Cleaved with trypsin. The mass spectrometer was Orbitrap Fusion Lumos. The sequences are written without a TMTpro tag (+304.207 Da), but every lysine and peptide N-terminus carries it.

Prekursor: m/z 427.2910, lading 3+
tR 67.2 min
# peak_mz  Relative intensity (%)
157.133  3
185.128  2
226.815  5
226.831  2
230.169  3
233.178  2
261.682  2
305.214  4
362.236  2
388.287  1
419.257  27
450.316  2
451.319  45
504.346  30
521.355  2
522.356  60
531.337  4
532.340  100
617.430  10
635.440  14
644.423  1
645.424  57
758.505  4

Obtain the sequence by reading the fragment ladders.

With a charge of 3+, the precursor at m/z 427.2910 amounts to 1278.851 Da as a neutral molecule.

Starting from water plus a proton (19.018), the y series reads from the C-terminus:
y1 451.319: +432.301 = K(+304.21)
y2 522.356: +71.037 = A
y3 635.440: +113.084 = L/I
What remains between the final y ion and the whole peptide (MH+)? 644.42 = residues not identified by this step

From a start of one proton (1.007), the b ions read from the N-terminal end:
b1 362.236: +361.229 = G with the terminal +304.21
b2 419.257: +57.021 = G
b3 532.340: +113.083 = L/I
b4 645.424: +113.084 = L/I
b5 758.505: +113.081 = L/I
Beyond the last b ion, up to the whole peptide (MH+, less water): 503.34 = a gap (could be A + K(+304.21), in either order)

For the matched peptide, GGLILAK, the calculated mass is 1278.852 Da. The steps do not tell L from I, so the letters chosen there are not shown by the ladders.

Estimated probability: 99%
Peaks accounted for:
532.340	b3
522.356	y2
645.424	b4
451.319	y1
504.346	a3
419.257	b2
635.440	y3
617.430	y3-H2O
305.214	cleaved tag
758.505	b5
157.133	int. LA-CO
362.236	b1
185.128	int. LA
261.682	y2(2+)